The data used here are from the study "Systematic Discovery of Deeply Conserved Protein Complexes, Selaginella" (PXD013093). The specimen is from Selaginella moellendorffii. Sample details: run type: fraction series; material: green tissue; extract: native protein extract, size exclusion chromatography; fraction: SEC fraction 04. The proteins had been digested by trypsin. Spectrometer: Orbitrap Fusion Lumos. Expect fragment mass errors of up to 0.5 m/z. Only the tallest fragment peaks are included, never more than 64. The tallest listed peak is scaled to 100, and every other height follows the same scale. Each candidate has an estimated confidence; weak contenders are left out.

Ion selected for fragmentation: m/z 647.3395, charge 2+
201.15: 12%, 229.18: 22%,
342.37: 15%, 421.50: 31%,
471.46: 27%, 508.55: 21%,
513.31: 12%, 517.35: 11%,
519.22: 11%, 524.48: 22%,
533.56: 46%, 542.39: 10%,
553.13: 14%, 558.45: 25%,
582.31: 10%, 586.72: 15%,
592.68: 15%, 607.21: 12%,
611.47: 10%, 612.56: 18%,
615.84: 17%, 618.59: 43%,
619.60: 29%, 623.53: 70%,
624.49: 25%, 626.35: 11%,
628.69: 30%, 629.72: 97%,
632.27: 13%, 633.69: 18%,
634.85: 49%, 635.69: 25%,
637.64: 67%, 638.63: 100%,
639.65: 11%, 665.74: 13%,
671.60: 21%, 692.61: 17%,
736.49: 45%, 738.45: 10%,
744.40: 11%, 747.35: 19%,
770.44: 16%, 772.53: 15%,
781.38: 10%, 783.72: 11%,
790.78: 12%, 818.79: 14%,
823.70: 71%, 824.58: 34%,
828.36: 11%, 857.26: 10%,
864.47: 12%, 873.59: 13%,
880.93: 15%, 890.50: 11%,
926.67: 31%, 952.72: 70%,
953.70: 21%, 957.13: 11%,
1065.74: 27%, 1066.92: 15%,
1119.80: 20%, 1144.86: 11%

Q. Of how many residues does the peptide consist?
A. Peptide length = 11 residues.

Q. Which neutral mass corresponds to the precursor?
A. The m/z less the proton mass (1.00728), all multiplied by 2, is 1292.664 Da.

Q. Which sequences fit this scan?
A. DLLESLDSFVR
Certainty: secure

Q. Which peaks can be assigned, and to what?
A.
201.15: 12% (?), 229.18: 22% (b2),
342.37: 15% (b3), 421.50: 31% (y3),
471.46: 27% (b4), 508.55: 21% (y4),
513.31: 12% (?), 517.35: 11% (?),
519.22: 11% (?), 524.48: 22% (?),
533.56: 46% (y9++), 542.39: 10% (?),
553.13: 14% (?), 558.45: 25% (b5),
582.31: 10% (?), 586.72: 15% (?),
592.68: 15% (?), 607.21: 12% (?),
611.47: 10% (?), 612.56: 18% (?),
615.84: 17% (?), 618.59: 43% (?),
619.60: 29% (?), 623.53: 70% (y5),
624.49: 25% (y5 M+1), 626.35: 11% (?),
628.69: 30% (?), 629.72: 97% (?),
632.27: 13% (?), 633.69: 18% (?),
634.85: 49% (?), 635.69: 25% (?),
637.64: 67% (?), 638.63: 100% (parent-H2O++),
639.65: 11% (?), 665.74: 13% (?),
671.60: 21% (b6), 692.61: 17% (?),
736.49: 45% (y6), 738.45: 10% (?),
744.40: 11% (?), 747.35: 19% (?),
770.44: 16% (?), 772.53: 15% (?),
781.38: 10% (?), 783.72: 11% (?),
790.78: 12% (?), 818.79: 14% (?),
823.70: 71% (y7), 824.58: 34% (y7 M+1),
828.36: 11% (?), 857.26: 10% (?),
864.47: 12% (?), 873.59: 13% (b8),
880.93: 15% (?), 890.50: 11% (?),
926.67: 31% (?), 952.72: 70% (y8),
953.70: 21% (y8 M+1), 957.13: 11% (?),
1065.74: 27% (y9), 1066.92: 15% (y9 M+1),
1119.80: 20% (b10), 1144.86: 11% (?)

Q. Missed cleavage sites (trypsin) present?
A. No site was missed.